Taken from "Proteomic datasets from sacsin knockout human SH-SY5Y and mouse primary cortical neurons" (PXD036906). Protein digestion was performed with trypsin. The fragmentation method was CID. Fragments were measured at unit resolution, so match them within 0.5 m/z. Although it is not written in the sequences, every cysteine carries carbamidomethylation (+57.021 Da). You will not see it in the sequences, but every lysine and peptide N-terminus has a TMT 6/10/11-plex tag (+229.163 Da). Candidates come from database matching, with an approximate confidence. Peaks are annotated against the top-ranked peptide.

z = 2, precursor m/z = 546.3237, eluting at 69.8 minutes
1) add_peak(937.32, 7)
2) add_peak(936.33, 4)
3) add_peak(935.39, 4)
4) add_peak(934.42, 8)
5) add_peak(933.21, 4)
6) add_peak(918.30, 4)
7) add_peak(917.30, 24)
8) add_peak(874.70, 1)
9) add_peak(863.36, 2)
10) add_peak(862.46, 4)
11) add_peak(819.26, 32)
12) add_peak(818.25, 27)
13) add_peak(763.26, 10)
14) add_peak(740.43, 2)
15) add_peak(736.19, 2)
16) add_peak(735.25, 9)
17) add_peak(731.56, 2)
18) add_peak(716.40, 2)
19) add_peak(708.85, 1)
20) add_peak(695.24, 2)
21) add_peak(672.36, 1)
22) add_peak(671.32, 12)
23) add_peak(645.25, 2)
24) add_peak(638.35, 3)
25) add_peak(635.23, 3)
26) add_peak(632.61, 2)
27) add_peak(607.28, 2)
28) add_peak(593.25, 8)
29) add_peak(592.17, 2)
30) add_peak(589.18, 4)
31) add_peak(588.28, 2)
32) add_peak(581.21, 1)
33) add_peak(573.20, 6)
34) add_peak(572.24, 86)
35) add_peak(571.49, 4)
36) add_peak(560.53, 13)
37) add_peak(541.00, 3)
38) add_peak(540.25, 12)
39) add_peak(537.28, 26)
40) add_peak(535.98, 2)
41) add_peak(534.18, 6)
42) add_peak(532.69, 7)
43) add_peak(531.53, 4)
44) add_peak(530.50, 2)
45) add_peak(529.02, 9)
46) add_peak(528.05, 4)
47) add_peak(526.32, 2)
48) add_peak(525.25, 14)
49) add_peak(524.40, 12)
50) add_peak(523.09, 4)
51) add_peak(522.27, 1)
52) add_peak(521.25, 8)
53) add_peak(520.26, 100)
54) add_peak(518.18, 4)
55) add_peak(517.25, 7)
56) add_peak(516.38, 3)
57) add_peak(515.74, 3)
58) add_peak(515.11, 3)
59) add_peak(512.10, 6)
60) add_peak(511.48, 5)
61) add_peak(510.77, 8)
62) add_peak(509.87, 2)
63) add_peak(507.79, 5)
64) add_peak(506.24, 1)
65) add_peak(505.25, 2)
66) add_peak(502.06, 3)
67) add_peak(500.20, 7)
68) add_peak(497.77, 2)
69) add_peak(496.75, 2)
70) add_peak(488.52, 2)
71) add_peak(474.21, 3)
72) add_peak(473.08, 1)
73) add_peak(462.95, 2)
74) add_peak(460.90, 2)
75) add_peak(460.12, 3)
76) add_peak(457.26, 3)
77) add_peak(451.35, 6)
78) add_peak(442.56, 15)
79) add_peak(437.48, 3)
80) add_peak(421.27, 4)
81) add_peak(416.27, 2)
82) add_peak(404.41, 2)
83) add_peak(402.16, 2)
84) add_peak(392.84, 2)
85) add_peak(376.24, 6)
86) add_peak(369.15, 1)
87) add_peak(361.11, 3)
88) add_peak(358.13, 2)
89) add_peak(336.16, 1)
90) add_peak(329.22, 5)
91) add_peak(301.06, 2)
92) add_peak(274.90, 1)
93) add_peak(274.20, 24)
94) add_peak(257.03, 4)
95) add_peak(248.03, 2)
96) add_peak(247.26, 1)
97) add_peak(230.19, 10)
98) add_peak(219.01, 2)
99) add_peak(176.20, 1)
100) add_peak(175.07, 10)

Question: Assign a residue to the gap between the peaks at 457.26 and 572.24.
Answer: Gap of 114.98 observed, consistent with residue mass 115.03 for aspartate (D).

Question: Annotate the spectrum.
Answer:
ion	m/z
y4	520.26
b3	572.24
b5	818.25
prec-H2O²⁺	537.28
y2	274.20
b4	671.32
y1	175.07
y6	763.26
y4 iso1	521.25
b3 iso1	573.20
b1	329.22
y3	421.27
b2	457.26
y5	635.23
b4 iso1	672.36

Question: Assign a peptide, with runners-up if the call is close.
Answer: VQDVFVR, 98%

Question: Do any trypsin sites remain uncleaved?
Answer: Missed sites: 0.

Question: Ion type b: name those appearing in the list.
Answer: b1, b2, b3, b4 and b5.